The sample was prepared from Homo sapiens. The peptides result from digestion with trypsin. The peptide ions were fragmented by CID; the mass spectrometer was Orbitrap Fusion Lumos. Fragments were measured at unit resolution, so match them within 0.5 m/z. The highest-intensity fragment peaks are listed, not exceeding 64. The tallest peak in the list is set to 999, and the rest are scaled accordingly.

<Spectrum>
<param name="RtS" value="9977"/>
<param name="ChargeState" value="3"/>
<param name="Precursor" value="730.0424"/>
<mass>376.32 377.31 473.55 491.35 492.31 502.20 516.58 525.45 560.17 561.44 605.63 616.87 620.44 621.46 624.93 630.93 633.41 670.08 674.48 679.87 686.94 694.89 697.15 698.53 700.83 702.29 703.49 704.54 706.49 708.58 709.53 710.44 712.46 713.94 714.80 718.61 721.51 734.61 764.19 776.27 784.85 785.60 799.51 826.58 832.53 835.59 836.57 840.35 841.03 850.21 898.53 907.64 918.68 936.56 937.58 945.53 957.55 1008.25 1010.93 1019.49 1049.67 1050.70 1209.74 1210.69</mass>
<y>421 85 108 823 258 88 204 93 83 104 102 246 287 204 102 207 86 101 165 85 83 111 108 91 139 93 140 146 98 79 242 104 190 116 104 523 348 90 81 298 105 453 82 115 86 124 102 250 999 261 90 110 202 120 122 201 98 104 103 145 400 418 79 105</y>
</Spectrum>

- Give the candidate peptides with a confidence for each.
  1. [TMT6plex]-LYDLTTLC[Carbamidomethyl]EETEDK[TMT6plex] (almost certain, 99%)

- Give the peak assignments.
  y1 376.32
y1 M+1 377.31
y2 491.35
y2 M+1 492.31
b7 2+ 525.45
b8 2+ 605.63
y3 620.44
b9 2+ 670.08
a4 706.49
y4 721.51
b10 2+ or b4 734.61
b11 2+ or y11 2+ 784.85
y5-H2O 832.53
b5 835.59
b6 936.56
b7 1049.67
b8 1209.74

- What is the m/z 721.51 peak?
  m/z 721.51 is assigned as y4, that is, the last 4 residues (TEDK), charge 1+.